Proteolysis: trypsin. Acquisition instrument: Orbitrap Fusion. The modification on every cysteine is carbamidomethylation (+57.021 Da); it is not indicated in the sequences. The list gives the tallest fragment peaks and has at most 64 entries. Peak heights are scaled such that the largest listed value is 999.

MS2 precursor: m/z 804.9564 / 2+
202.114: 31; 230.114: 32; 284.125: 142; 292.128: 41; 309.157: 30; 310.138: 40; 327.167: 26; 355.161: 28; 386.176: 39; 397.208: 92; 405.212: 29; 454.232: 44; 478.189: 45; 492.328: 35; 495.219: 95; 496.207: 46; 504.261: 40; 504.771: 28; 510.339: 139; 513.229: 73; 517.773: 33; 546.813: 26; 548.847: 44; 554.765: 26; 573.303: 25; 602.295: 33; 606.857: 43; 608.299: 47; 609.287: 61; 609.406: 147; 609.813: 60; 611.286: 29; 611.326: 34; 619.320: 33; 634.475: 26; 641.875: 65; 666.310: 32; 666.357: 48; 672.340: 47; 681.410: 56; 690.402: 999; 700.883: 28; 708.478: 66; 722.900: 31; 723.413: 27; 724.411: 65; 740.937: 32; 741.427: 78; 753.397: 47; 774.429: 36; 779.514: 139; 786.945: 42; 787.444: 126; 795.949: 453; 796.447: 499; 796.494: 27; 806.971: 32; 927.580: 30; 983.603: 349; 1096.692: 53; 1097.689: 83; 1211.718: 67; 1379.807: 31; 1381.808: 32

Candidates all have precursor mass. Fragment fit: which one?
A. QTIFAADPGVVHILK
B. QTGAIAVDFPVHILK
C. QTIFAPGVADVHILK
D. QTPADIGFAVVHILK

QTPADIGFAVVHILK, choice D. In terms of matched b and y ions, the counts are 7 for A, 6 for B, 6 for C and 15 for D.

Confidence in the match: 99%
Peak annotations: 690.402 (y13 2+) | 796.447 (p-NH3 2+) | 795.949 (p-H2O 2+) | 983.603 (y9) | 609.406 (y5) | 284.125 (int(PAD)) | 510.339 (y4) | 779.514 (y7) | 495.219 (b5-H2O) | 397.208 (int(PADI)) | 513.229 (b5) | 1211.718 (y11) | 708.478 (y6) | 641.875 (y12 2+) | 609.287 (b6-NH3) | 609.813 (b12-H2O 2+) | 681.410 (y13-H2O 2+) | 1096.692 (y10) | 666.357 (b13-H2O 2+) | 608.299 (b6-H2O) | 496.207 (b5-NH3) | 454.232 (int(PADIG)) | 548.847 (y10 2+) | 310.138 (b3-NH3) | 492.328 (y4-H2O) | 230.114 (b2) | 740.937 (y14 2+) | 666.310 (b7-NH3) | 722.900 (b14-H2O 2+) | 1379.807 (y13) | 309.157 (b3-H2O) | 327.167 (b3)